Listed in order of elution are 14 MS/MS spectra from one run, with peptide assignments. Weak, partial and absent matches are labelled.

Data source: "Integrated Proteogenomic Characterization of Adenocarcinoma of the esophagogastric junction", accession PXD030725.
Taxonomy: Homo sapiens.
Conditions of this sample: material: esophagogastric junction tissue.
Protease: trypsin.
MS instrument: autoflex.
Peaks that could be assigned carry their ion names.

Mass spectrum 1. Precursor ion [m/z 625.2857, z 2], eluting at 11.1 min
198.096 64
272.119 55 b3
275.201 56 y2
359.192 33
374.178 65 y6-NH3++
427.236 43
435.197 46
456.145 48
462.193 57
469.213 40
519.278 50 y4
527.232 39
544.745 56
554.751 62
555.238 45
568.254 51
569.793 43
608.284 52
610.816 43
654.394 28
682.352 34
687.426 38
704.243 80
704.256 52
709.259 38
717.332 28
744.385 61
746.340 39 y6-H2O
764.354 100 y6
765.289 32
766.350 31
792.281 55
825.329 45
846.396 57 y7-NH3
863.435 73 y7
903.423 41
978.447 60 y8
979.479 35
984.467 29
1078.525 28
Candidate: GDVDVNMEDKK
ID confidence: 90%
Also possible: nothing close
Mods: none
Backbone bonds with an ion: 5 of 10

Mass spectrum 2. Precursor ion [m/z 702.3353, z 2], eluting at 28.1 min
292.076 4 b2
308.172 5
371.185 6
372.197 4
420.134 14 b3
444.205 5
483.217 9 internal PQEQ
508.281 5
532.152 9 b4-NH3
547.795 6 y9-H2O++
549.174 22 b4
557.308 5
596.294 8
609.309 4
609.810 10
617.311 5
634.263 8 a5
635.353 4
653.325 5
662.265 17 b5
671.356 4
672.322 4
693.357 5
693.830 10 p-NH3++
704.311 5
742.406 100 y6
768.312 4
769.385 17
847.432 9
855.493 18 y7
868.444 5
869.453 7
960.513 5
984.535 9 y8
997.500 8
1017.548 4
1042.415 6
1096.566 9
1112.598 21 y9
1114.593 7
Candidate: C(cam)MQEIPQEQIK
ID confidence: 90%
Also possible: nothing close
Mods: carbamidomethylation on C1
Backbone bonds with an ion: 4 of 10
Probable co-eluting peptide: GIHVEVPPAEAER (2+), giving b3 308.17, b6 635.35, y7 769.39, y10 1096.57

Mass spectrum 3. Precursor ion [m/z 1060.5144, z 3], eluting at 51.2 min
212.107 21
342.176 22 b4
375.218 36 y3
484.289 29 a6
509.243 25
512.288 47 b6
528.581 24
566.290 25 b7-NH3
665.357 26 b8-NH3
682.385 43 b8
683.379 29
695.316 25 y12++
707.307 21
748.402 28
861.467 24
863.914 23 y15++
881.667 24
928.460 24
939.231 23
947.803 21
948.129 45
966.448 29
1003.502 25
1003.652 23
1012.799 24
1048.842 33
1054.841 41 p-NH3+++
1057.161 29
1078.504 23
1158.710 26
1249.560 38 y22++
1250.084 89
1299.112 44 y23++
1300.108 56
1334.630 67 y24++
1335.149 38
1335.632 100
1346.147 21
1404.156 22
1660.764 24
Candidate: GNLGGIAVDDISINNHISQEDC(cam)AKPADLDK
ID confidence: 60%
Also possible: nothing close

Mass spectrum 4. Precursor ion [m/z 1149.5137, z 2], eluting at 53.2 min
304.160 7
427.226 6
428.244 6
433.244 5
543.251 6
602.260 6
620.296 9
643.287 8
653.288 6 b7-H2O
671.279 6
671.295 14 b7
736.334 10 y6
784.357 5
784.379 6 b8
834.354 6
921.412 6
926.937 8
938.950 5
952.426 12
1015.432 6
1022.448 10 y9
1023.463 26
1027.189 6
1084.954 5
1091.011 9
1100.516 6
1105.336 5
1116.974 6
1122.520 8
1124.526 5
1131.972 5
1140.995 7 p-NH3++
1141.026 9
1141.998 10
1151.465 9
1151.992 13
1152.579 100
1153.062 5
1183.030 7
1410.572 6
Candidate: EDLGGQALDDYVANTDNC(cam)SLK
ID confidence: 60%
Also possible: nothing close

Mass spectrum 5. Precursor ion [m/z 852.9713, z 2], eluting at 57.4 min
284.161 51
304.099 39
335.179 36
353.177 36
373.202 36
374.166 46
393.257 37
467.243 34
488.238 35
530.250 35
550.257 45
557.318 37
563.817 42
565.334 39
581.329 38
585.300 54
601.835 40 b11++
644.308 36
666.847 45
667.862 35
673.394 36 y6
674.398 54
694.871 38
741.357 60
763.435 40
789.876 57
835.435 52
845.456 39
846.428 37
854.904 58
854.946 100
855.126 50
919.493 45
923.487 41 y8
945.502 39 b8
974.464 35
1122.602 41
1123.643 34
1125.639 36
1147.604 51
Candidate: LGLHYVVYSGLENIK
ID confidence: 90%
Also possible: nothing close
Mods: none
Backbone bonds with an ion: 4 of 14

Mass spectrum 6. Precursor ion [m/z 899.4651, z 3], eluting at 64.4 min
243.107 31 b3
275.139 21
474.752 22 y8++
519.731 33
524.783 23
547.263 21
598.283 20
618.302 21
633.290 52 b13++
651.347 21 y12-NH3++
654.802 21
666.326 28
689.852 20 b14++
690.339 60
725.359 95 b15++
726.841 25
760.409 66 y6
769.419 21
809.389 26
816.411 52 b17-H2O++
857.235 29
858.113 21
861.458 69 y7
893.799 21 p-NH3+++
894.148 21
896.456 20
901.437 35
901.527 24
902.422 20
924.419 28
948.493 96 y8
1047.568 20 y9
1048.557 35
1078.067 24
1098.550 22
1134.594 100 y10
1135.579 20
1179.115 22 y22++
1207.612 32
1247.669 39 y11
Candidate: GANPGFHEAIGDVLALSVSTPEHLHK
ID confidence: 90%
Also possible: nothing close
Mods: none
Backbone bonds with an ion: 10 of 25

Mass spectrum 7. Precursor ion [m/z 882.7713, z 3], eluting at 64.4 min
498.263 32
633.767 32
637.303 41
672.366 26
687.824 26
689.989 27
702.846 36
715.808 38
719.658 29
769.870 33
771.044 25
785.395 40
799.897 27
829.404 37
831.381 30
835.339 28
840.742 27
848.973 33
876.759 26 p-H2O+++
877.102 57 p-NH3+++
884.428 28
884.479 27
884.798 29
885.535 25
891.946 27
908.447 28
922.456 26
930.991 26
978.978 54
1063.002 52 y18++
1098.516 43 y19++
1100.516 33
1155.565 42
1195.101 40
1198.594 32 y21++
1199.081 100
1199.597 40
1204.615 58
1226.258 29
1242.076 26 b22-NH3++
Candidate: HLSLALFQSFETGHC(cam)LNETNVTK
ID confidence: 60%
Also possible: nothing close

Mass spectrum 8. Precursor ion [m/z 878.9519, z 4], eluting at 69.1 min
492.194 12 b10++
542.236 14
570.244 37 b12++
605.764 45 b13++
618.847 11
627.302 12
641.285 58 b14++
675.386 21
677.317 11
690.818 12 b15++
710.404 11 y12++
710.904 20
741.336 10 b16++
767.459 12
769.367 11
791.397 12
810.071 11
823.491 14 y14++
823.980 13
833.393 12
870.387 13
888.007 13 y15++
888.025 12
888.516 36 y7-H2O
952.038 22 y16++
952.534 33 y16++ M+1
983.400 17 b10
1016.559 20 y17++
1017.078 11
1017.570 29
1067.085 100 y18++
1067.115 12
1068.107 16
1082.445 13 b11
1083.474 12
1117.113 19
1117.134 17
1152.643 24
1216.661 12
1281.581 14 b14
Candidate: (pyro)-QAPHHAADDGVGAAVTEQELLALDTIRPEHVLR
ID confidence: 90%
Also possible: nothing close
Mods: cyclisation to pyroglutamate on the N-terminus
Backbone bonds with an ion: 11 of 32

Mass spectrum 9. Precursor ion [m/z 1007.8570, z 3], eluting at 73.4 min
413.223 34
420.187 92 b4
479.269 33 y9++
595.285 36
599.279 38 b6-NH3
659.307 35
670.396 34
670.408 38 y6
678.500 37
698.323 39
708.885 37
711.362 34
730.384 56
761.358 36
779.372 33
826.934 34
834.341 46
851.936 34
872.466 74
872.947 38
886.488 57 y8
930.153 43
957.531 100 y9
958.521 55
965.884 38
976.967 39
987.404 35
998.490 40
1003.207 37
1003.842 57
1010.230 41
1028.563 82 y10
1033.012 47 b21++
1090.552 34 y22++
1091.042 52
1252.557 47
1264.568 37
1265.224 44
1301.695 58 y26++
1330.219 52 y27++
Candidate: SFQGPVLIGSSHGGVNIEDVAAESPEAIIK
ID confidence: 60%
Also possible: nothing close

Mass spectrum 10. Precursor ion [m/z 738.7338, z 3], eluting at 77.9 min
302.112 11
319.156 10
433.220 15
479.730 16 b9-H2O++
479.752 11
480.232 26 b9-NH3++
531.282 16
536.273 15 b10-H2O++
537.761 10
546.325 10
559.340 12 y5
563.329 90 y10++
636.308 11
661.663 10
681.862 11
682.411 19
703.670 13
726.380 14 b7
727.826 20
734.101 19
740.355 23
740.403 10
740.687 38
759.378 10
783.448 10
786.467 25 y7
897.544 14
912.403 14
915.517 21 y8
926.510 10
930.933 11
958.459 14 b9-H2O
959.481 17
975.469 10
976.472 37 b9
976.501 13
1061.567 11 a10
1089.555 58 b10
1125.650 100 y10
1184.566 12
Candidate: SKGDQPLYSIPIENILAVEK
ID confidence: 90%
Also possible: nothing close
Mods: none
Backbone bonds with an ion: 6 of 19

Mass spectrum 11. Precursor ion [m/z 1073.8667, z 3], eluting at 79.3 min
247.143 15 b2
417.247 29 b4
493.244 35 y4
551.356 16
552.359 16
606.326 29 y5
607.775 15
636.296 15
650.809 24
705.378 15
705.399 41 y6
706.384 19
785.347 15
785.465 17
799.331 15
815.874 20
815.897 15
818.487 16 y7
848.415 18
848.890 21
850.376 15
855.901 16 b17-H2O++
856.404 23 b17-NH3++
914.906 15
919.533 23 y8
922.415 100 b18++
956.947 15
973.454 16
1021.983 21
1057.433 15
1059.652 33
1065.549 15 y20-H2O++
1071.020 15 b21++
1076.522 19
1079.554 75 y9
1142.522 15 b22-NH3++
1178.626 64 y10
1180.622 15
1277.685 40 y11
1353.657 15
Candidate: FVVAAGENM(ox)HQVADGSVDVVVC(cam)TLVLC(cam)SVK
ID confidence: 90%
Also possible: nothing close
Mods: oxidation on M9, carbamidomethylation on C22 and carbamidomethylation on C27
Backbone bonds with an ion: 11 of 29

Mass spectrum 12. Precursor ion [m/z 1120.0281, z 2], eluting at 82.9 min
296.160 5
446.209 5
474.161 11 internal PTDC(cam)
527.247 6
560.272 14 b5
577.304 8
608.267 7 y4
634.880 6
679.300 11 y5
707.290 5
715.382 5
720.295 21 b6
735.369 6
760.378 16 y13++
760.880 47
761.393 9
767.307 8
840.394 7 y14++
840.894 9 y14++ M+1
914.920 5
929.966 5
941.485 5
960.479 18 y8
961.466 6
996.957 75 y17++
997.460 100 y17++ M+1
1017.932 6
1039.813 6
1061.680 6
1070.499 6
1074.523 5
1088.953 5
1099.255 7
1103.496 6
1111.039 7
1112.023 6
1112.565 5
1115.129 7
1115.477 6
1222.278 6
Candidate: FVPTDC(cam)PPAFFPLAAIC(cam)C(cam)R
ID confidence: 90%
Also possible: nothing close
Mods: carbamidomethylation on C6, carbamidomethylation on C17 and carbamidomethylation on C18
Backbone bonds with an ion: 6 of 18

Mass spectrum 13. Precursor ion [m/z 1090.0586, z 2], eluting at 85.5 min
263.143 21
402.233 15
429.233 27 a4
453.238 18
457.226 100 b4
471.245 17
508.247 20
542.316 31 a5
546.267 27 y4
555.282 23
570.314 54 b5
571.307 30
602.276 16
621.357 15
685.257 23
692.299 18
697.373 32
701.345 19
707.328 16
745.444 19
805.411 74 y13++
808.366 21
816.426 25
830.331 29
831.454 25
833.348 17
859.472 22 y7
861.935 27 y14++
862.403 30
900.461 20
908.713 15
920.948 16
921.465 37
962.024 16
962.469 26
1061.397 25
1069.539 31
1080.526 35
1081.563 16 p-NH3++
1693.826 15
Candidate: IEDVLPFFPDFVTIDHFK
ID confidence: 60%
Also possible: nothing close

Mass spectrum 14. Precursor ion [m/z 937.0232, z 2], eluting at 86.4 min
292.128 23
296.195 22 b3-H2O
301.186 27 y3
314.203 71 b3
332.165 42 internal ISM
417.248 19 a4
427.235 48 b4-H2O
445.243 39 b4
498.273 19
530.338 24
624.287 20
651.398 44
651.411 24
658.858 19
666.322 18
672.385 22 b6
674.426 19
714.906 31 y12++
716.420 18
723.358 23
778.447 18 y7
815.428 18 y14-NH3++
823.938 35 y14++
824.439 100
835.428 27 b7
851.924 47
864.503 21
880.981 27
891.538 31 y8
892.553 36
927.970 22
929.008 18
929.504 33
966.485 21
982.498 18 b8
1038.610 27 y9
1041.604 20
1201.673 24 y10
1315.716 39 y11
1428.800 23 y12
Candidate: IISMLNYFLQHLVGPK
ID confidence: 99%
Also possible: nothing close
Mods: none
Backbone bonds with an ion: 9 of 15